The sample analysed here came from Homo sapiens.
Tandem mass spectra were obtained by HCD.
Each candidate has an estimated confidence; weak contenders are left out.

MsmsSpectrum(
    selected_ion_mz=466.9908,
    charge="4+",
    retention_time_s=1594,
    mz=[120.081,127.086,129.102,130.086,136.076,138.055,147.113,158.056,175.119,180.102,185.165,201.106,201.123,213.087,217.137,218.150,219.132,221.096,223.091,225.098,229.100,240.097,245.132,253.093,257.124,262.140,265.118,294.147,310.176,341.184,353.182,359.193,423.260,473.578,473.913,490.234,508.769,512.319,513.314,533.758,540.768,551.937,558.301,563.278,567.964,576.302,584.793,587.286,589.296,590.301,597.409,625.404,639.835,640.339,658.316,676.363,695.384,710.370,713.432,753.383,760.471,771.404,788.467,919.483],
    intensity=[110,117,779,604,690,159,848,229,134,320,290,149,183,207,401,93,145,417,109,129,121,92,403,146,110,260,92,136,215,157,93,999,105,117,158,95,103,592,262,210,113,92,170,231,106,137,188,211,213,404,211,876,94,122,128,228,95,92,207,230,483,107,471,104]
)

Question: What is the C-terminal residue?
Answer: Residue: lysine (K).

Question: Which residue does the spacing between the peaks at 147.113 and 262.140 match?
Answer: The separation is 115.027, consistent with aspartate (D) at residue mass 115.027.

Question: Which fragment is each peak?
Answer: 129.102: y1-H2O; 130.086: y1-NH3; 147.113: y1; 180.102: y3 2+; 185.165: a2; 262.140: y2; 294.147: y5 2+; 341.184: y3-H2O; 359.193: y3; 473.578: y13 3+; 473.913: y13 3+ 13C; 490.234: y4; 584.793: y11 2+; 587.286: y5; 589.296: y16 3+; 590.301: b11 2+; 639.835: b12 2+; 640.339: b12 2+ 13C; 753.383: y14 2+

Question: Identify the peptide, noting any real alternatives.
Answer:
1. VLM(+15.99)SHLGRPDGVPMPDK (prob. 0.99)

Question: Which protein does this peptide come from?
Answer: Phosphoglycerate kinase 1 (PGK1, P00558), residues 59 to 75; number of other genes with the same peptide: 1.

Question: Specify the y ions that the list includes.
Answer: y1, y2, y3, y4, y5, y11, y13, y14 and y16.